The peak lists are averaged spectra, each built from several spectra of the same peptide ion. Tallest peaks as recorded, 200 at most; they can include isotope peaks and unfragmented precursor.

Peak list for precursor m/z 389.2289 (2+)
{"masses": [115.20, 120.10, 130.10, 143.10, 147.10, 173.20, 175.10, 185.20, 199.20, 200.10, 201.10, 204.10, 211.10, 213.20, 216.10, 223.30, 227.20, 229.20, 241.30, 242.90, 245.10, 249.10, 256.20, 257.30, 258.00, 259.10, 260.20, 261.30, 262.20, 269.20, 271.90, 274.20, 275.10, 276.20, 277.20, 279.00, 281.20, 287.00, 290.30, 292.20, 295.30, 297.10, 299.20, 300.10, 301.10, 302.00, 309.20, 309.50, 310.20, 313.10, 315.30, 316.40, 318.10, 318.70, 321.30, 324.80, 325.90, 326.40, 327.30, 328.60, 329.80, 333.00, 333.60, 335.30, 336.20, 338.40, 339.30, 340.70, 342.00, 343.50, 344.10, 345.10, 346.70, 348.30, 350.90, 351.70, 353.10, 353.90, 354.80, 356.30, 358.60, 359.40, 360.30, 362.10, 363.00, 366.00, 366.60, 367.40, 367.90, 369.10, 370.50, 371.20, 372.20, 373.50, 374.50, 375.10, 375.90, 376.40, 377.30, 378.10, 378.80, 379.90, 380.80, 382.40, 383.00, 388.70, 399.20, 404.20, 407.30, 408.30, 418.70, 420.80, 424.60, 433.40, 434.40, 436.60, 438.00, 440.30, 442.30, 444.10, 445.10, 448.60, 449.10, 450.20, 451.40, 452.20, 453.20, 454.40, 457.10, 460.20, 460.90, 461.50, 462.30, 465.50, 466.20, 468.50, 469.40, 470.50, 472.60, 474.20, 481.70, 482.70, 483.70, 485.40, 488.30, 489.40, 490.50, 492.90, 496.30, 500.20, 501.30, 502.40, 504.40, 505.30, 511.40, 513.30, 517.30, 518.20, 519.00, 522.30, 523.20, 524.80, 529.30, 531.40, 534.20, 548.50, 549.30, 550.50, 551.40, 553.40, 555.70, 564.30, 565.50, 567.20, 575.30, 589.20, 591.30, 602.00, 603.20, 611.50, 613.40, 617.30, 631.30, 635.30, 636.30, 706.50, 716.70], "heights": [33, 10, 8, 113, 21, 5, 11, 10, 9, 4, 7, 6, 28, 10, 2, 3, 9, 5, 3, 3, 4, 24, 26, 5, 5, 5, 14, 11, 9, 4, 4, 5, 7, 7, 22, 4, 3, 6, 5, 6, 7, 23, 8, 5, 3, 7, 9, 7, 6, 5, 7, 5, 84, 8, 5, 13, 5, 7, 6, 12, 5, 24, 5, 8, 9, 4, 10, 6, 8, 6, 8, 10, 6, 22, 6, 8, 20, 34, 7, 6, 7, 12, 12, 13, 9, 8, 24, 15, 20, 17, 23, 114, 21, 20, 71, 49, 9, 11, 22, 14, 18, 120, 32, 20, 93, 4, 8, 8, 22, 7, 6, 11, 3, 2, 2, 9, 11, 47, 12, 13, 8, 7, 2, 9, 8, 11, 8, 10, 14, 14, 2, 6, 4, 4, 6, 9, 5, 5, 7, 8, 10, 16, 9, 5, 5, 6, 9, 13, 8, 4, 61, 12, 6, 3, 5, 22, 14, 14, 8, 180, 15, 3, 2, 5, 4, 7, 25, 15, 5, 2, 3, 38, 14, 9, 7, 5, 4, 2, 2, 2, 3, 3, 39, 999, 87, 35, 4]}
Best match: AAIDFIK (0.99)
Elemental formula: C37H60N8O10
Calculated mass: 776.4432 Da
Matched intensity: 52%
Protein match: Putative ribosomal RNA-processing protein 12 (rrp12, Q9C0X8)
Protein positions: 885-891
Protein's organism: Schizosaccharomyces pombe
Assignments:
635.30	y5
522.30	y4
379.90	p-H2O^2
371.20	b4
143.10	b2
636.30	y5 iso1
318.10	y5^2
631.30	b6
706.50	y6
353.90	y6^2
115.20	a2
256.20	b3
407.30	y3
147.10	y1
372.20	b4 iso1
523.20	y4 iso1
408.30	y3 iso1

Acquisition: Organism of origin: Schizosaccharomyces pombe. Precursors were fragmented using CID. Fragments were measured at unit resolution, so match them within 0.5 m/z.